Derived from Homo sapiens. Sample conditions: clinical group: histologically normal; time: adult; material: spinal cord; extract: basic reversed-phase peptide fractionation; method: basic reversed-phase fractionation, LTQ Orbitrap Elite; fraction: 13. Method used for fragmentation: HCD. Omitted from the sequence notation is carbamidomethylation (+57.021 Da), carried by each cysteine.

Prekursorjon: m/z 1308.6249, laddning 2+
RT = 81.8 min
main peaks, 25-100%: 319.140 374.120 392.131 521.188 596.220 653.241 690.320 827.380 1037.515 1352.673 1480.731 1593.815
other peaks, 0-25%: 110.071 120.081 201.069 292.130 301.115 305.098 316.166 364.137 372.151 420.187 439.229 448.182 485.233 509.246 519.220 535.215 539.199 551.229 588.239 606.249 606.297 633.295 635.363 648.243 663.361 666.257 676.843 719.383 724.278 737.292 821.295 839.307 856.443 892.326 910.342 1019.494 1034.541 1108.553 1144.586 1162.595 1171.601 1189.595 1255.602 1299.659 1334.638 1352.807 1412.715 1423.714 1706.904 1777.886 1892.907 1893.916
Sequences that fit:
#1 [Acetyl]-MMSFGGADALLGAPFAPLHGGGSLHY - 99%
Elemental formula: C119H174N30O33S2
Theoretical neutral mass: 2615.2301 Da
Mass error: +2.0 ppm
Matched intensity: 75%
Backbone bonds with an ion: 18 of 25
Protein's organism: Homo sapiens
What each peak is:
  319.140 y2
  633.295 y6
  690.320 y7
  827.380 y8
  1037.515 y10
  1108.553 y11
  1352.673 y13
  676.843 y13 2+
  1423.714 y14
  1480.731 y15
  1593.815 y16
  1706.904 y17
  305.098 b2
  392.131 b3
  539.199 b4
  596.220 b5
  653.241 b6
  724.278 b7
  839.307 b8
  910.342 b9
  374.120 b3-H2O
  521.188 b4-H2O
  821.295 b8-H2O
  892.326 b9-H2O
  364.137 a3
  292.130 SFG internal
  301.115 GGAD internal
  316.166 APF internal
  663.361 PFAPLH internal
  110.071 H immonium
  120.081 F immonium